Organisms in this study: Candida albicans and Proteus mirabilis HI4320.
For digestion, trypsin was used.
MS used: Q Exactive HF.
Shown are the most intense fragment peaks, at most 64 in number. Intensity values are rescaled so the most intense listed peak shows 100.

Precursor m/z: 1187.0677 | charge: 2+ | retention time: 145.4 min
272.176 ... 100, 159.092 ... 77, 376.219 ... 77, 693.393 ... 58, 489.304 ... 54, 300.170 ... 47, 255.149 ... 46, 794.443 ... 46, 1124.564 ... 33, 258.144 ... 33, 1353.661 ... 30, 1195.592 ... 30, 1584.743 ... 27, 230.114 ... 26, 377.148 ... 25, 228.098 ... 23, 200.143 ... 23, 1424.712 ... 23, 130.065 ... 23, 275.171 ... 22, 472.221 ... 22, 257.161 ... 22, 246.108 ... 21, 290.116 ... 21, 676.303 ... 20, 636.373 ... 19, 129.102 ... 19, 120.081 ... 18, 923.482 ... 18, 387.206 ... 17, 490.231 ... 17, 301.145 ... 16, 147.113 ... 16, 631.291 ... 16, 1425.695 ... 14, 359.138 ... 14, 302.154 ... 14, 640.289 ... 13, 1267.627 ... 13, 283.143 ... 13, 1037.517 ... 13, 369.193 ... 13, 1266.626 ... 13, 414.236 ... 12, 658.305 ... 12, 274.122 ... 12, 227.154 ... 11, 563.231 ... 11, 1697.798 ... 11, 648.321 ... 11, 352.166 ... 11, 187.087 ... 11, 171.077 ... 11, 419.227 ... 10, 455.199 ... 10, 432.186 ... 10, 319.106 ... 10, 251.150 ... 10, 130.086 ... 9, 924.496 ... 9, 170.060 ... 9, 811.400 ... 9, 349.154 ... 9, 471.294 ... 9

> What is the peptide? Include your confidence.
WLSTGMLC[Carbamidomethyl]ASAASNETGFLTQK (near certain)

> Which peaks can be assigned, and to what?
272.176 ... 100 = a(2), 159.092 ... 77 = imm(W), 376.219 ... 77 = y(3), 693.393 ... 58 = y(6), 489.304 ... 54 = y(4), 300.170 ... 47 = b(2), 255.149 ... 46 = n/a, 794.443 ... 46 = y(7), 1124.564 ... 33 = y(10), 258.144 ... 33 = y(2)-NH3, 1353.661 ... 30 = y(13), 1195.592 ... 30 = y(11), 1584.743 ... 27 = y(15), 230.114 ... 26 = int. TQ, 377.148 ... 25 = int. STGM, 228.098 ... 23 = int. STG-H2O, 200.143 ... 23 = n/a, 1424.712 ... 23 = y(14), 130.065 ... 23 = n/a, 275.171 ... 22 = y(2), 472.221 ... 22 = n/a, 257.161 ... 22 = y(2)-H2O, 246.108 ... 21 = int. STG, 290.116 ... 21 = int. TGM, 676.303 ... 20 = b(6), 636.373 ... 19 = y(5), 129.102 ... 19 = y(1)-H2O, 120.081 ... 18 = imm(F), 923.482 ... 18 = y(8), 387.206 ... 17 = b(3), 490.231 ... 17 = n/a, 301.145 ... 16 = n/a, 147.113 ... 16 = y(1), 631.291 ... 16 = n/a, 1425.695 ... 14 = n/a, 359.138 ... 14 = n/a, 302.154 ... 14 = int. GML, 640.289 ... 13 = n/a, 1267.627 ... 13 = y(12)+i, 283.143 ... 13 = n/a, 1037.517 ... 13 = y(9), 369.193 ... 13 = b(3)-H2O, 1266.626 ... 13 = y(12), 414.236 ... 12 = n/a, 658.305 ... 12 = b(6)-H2O, 274.122 ... 12 = int. LC[Carbamidomethyl], 227.154 ... 11 = n/a, 563.231 ... 11 = n/a, 1697.798 ... 11 = y(16), 648.321 ... 11 = a(6), 352.166 ... 11 = n/a, 187.087 ... 11 = n/a, 171.077 ... 11 = n/a, 419.227 ... 10 = int. TGFL, 455.199 ... 10 = n/a, 432.186 ... 10 = n/a, 319.106 ... 10 = int. C[Carbamidomethyl]AS, 251.150 ... 10 = n/a, 130.086 ... 9 = y(1)-NH3, 924.496 ... 9 = n/a, 170.060 ... 9 = n/a, 811.400 ... 9 = n/a, 349.154 ... 9 = n/a, 471.294 ... 9 = y(4)-H2O

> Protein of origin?
Formate dehydrogenase-O, major subunit (fdoG, B4F0S4, Proteus mirabilis), residues 158 to 179.

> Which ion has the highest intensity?
Peak m/z 272.176 -> a(2): the first 2 residues (WL), charge 1+, minus CO.

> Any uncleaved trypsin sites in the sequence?
No.

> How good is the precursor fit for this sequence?
The error is +2.9 ppm, given a calculated m/z of 1187.0643.